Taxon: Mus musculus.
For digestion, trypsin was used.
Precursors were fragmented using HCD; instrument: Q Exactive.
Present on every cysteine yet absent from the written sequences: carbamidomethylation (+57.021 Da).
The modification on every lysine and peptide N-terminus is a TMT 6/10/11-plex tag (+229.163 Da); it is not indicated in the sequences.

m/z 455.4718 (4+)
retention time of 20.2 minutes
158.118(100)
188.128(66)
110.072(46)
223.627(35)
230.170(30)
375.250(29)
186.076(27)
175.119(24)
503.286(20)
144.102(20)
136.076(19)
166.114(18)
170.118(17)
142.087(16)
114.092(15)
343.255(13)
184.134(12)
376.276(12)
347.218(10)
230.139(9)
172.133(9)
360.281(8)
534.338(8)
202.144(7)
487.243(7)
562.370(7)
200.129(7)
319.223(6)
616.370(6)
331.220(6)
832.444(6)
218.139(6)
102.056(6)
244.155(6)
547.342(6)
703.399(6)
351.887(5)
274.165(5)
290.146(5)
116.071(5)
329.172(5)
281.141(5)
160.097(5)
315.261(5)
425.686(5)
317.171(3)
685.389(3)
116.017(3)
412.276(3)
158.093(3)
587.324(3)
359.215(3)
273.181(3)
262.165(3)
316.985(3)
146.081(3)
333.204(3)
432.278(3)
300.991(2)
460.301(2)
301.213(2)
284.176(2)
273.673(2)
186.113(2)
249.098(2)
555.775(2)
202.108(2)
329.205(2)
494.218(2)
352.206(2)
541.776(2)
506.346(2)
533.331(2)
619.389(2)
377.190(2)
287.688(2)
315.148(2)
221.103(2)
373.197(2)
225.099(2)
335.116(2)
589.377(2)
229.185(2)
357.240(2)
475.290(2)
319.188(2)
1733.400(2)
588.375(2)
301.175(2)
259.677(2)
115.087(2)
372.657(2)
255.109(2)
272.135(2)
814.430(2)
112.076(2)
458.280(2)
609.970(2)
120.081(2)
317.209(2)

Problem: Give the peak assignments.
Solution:
y1 175.119
y2 331.220
y2 2+ 166.114
y3 2+ 223.627
y4 2+ 281.141
y7 2+ 425.686
y8 2+ 494.218
b1 343.255
b2 503.286
b3 616.370
b4 703.399
b5 832.444
y1-NH3 158.093
y4-H2O 2+ 272.135
b4-H2O 685.389
b5-H2O 814.430
a1 315.261
a2 475.290
a3 588.375
E immonium 102.056
H immonium 110.072
whole tag 230.170

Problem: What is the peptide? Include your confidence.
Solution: LCLSEHSSDDDRR (99%)

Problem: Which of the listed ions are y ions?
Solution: y1, y2, y3, y4, y7 and y8.

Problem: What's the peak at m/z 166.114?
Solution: The signal at m/z 166.114 is annotated y2 2+: the last 2 residues (RR), charge 2+.

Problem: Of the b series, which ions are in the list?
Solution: b1, b2, b3, b4 and b5.